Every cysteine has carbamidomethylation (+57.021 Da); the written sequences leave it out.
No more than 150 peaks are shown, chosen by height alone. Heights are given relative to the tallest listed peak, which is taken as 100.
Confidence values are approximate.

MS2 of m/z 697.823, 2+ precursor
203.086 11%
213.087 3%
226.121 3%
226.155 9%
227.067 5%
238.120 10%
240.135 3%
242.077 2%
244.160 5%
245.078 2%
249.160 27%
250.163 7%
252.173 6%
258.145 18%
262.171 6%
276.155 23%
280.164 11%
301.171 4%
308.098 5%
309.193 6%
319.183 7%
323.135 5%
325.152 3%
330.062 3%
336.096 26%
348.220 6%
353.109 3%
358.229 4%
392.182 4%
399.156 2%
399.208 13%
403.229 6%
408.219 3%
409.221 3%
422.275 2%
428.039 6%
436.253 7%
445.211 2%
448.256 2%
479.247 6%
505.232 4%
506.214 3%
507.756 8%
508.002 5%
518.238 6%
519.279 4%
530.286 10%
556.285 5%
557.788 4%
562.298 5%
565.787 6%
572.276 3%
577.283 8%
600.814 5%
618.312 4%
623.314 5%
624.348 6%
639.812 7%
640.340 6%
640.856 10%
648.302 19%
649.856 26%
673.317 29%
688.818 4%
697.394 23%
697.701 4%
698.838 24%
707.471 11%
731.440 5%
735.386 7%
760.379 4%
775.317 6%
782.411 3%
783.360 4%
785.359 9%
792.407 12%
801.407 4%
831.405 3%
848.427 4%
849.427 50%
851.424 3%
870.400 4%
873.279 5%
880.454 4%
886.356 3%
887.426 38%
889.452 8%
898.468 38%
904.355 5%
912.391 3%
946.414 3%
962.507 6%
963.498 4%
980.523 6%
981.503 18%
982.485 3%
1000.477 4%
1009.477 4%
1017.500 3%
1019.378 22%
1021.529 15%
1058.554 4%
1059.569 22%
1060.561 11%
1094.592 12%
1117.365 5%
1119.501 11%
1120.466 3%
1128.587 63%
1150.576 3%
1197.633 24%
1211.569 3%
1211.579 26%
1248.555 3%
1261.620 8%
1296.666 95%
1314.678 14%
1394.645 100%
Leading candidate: AMLT(ph)PKPAGGDEK
Est. probability: 0.99
Modifications: phosphorylation on T4
Calculated monoisotopic mass: 1393.6313 Da
Explained intensity: 25%
Backbone bonds with an ion: 7 of 12
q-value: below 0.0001
Protein: Proliferation marker protein Ki-67 (MKI67, P46013)
Measured neutral mass: 1393.631 Da
Identified fragments: y2 +EK at 276.155 | y5 +GGD at 505.232 | y7 +PA at 673.317 | y8 +K at 801.407 | y9 +P at 898.468 | b2 +AM at 203.086 | b11 at 1119.501 | b12 +E at 1248.555 | y2-H2O at 258.145 | y9-H2O at 880.454 | y10-H3PO4 at 981.503 | y11-H3PO4 at 1094.592 | b4-H3PO4 at 399.208 | b6-H3PO4 at 624.348 | b11-H3PO4 at 1021.529 | b12-H3PO4 at 1150.576 | precursor-H2O 2+ at 688.818 | precursor at 1394.645

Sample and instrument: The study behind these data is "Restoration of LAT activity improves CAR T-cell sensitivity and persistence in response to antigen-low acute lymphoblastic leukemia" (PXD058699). The biological source of the sample is Homo sapiens. Digestion protease: trypsin. Instrument used: Q Exactive HF-X. Where isotope peaks gave a fragment's charge, it was converted to its singly charged m/z.